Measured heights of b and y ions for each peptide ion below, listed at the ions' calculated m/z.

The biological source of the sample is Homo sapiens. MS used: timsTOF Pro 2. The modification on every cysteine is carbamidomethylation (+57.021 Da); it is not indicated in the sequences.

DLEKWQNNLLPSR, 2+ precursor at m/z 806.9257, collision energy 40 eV
BEGIN PEAKS
359.20 | 60.16 y3
472.29 | 78.12 y4
672.34 | 7.81 b5
813.46 | 49.22 y7
914.44 | 32.03 b7
941.52 | 49.22 y8
1127.60 | 100.00 y9
1254.65 | 61.72 b10
1255.69 | 92.19 y10
END PEAKS

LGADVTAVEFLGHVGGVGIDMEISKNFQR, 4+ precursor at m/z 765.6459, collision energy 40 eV
BEGIN PEAKS
357.18 | 53.03 b4
450.25 | 73.93 y3
456.25 | 71.29 b5
511.27 | 78.27 y8++
564.29 | 79.15 y4
690.85 | 93.07 y11++
727.40 | 39.14 b8
825.92 | 67.82 y15++
972.49 | 100.00 y18++
1021.54 | 59.13 y8
1102.57 | 62.60 y20++
1167.09 | 73.93 y21++
END PEAKS

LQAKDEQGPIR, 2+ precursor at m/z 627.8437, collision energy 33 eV
BEGIN PEAKS
313.19 | 65.97 b3
442.28 | 63.82 y4
556.31 | 65.97 b5
570.34 | 43.63 y5
685.35 | 79.79 b6
699.38 | 47.88 y6
814.41 | 69.14 y7
942.50 | 100.00 y8
1013.54 | 59.57 y9
END PEAKS

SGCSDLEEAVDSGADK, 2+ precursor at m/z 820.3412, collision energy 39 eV
BEGIN PEAKS
305.09 | 39.36 b3
390.20 | 5.32 y4
477.23 | 29.79 y5
507.15 | 42.55 b5
592.26 | 38.82 y6
620.23 | 5.85 b6
691.33 | 18.09 y7
749.28 | 45.21 b7
762.36 | 45.21 y8
878.32 | 30.86 b8
891.41 | 100.00 y9
949.36 | 44.14 b9
1020.45 | 21.81 y10
1048.43 | 18.62 b10
1133.53 | 26.59 y11
1163.45 | 35.11 b11
1248.56 | 13.29 y12
1335.59 | 30.86 y13
END PEAKS

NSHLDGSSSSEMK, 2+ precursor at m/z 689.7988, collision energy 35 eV
BEGIN PEAKS
278.15 | 46.61 y2
339.14 | 34.74 b3
581.26 | 51.71 y5
624.27 | 88.13 b6
668.29 | 55.08 y6
711.31 | 39.82 b7
755.32 | 100.00 y7
927.37 | 54.25 y9
1040.46 | 20.34 y10
1101.44 | 47.46 b11
1177.52 | 66.11 y11
END PEAKS

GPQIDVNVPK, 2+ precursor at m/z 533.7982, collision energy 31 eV
BEGIN PEAKS
244.17 | 65.77 y2
283.14 | 69.58 b3
343.23 | 50.54 y3
396.22 | 47.29 b4
457.28 | 52.20 y4
511.25 | 30.44 b5
556.35 | 34.23 y5
610.32 | 35.86 b6
671.37 | 78.27 y6
724.36 | 23.36 b7
784.46 | 100.00 y7
823.43 | 16.85 b8
912.51 | 36.40 y8
920.48 | 19.57 b9
END PEAKS

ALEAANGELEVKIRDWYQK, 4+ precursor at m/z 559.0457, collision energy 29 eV
BEGIN PEAKS
568.81 | 84.62 y8++
624.31 | 69.24 y4
682.87 | 89.40 y10++
739.41 | 66.36 y11++
803.93 | 100.00 y12++
832.44 | 90.38 y13++
889.47 | 92.29 y14++
895.44 | 45.19 y6
924.98 | 98.10 y15++
1008.53 | 10.58 y7
END PEAKS

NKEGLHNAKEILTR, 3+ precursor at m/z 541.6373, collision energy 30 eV
BEGIN PEAKS
372.19 | 45.51 b3
389.25 | 14.05 y3
397.20 | 53.96 b7++
472.78 | 37.08 y8++
502.33 | 41.58 y4
541.31 | 51.12 y9++
542.29 | 58.98 b5
597.85 | 37.65 y10++
626.36 | 55.62 y11++
631.38 | 43.26 y5
679.35 | 5.06 b6
690.88 | 100.00 y12++
759.47 | 44.38 y6
830.51 | 40.45 y7
944.55 | 20.79 y8
1081.61 | 21.91 y9
END PEAKS

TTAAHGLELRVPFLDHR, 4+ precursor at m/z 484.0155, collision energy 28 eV
BEGIN PEAKS
312.18 | 100.00 y2
391.20 | 33.18 b8++
427.20 | 47.80 y3
525.79 | 57.08 b10++
540.29 | 29.27 y4
575.32 | 38.53 b11++
576.84 | 63.43 y9++
623.85 | 39.50 b12++
641.36 | 63.43 y10++
652.34 | 20.48 b7
687.36 | 20.97 y5
697.90 | 36.60 y11++
726.41 | 36.11 y12++
781.38 | 27.32 b8
784.41 | 37.55 y6
794.94 | 14.15 y13++
830.46 | 27.81 y14++
1050.57 | 11.22 b10
END PEAKS

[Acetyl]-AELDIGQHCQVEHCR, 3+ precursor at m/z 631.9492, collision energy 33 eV
BEGIN PEAKS
243.10 | 22.79 b2
356.18 | 27.61 b3
471.21 | 12.34 b4
472.21 | 14.75 y3
563.24 | 32.18 y8++
601.25 | 5.90 y4
655.78 | 73.73 y10++
700.32 | 5.36 y5
712.32 | 48.00 y11++
769.37 | 14.21 b7
769.83 | 100.00 y12++
780.35 | 2.41 b13++
826.38 | 27.61 y13++
828.38 | 2.68 y6
890.90 | 36.18 y14++
988.41 | 11.80 y7
1066.46 | 10.19 b9
1125.47 | 15.55 y8
1253.53 | 2.41 y9
1310.55 | 12.87 y10
END PEAKS

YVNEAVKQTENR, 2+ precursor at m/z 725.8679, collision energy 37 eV
BEGIN PEAKS
519.25 | 54.10 y4
577.26 | 64.70 b5
647.31 | 82.37 y5
676.33 | 65.87 b6
775.41 | 45.87 y6
874.47 | 100.00 y7
932.48 | 68.21 b8
945.51 | 24.71 y8
1033.53 | 12.94 b9
1188.60 | 57.67 y10
END PEAKS

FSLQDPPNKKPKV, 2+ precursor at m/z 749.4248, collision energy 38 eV
BEGIN PEAKS
343.23 | 63.82 y3
471.33 | 66.65 y4
591.28 | 75.24 b5
599.42 | 57.13 y5
688.33 | 91.41 b6
713.47 | 46.66 y6
810.52 | 89.50 y7
907.57 | 100.00 y8
1022.60 | 66.65 y9
1150.66 | 53.32 y10
1155.62 | 43.80 b10
1252.67 | 9.52 b11
END PEAKS

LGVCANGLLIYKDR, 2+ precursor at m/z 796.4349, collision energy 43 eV
BEGIN PEAKS
290.15 | 71.68 y2
418.24 | 27.49 y3
430.21 | 27.49 b4
501.25 | 59.18 b5
581.30 | 95.02 y4
615.29 | 45.83 b6
672.31 | 68.31 b7
694.39 | 63.33 y5
785.40 | 46.66 b8
807.47 | 43.33 y6
898.48 | 30.00 b9
920.56 | 29.17 y7
977.58 | 100.00 y8
1011.57 | 82.52 b10
1091.62 | 60.84 y9
1162.66 | 70.85 y10
1174.63 | 50.83 b11
1322.69 | 73.34 y11
1417.75 | 17.50 b13
1478.78 | 39.16 y13
END PEAKS